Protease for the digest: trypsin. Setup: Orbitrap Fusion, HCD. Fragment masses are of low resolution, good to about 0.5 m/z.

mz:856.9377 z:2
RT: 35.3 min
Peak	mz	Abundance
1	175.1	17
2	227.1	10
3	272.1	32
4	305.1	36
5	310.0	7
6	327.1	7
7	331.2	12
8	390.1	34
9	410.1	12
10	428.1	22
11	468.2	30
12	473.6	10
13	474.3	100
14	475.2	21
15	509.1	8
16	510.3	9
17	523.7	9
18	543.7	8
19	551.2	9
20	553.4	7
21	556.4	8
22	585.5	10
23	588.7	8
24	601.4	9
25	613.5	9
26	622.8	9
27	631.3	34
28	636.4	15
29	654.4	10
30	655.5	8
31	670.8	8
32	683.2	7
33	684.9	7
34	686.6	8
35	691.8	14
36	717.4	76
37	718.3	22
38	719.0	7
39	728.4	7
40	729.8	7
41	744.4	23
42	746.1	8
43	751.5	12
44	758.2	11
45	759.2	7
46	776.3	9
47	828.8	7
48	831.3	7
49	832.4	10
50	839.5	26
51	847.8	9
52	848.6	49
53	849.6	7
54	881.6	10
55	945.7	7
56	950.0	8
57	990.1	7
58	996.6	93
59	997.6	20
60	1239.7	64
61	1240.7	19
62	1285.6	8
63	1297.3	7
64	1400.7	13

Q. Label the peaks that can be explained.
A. {"175.1": "y1", "474.3": "y4", "717.4": "y6", "832.4": "y7", "945.7": "y8", "1285.6": "y11", "1400.7": "y12", "881.6": "b8", "996.6": "b9", "1239.7": "b11", "410.1": "b4-H2O", "510.3": "b5-NH3", "751.5": "b7-NH3", "475.2": "y4 isotope", "718.3": "y6 isotope", "997.6": "b9 isotope", "1240.7": "b11 isotope"}

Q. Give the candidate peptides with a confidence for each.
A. GVRDVQLIDQDGQNR
Probability correct: 99%

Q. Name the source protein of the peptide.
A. Translation initiation factor IF-3 (infC, B7KV98), residues 17 to 31.

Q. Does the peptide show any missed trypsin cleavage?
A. Missed sites: 1, after R3.

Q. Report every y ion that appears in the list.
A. y1, y4, y6, y7, y8, y11 and y12.

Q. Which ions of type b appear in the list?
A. b8, b9 and b11.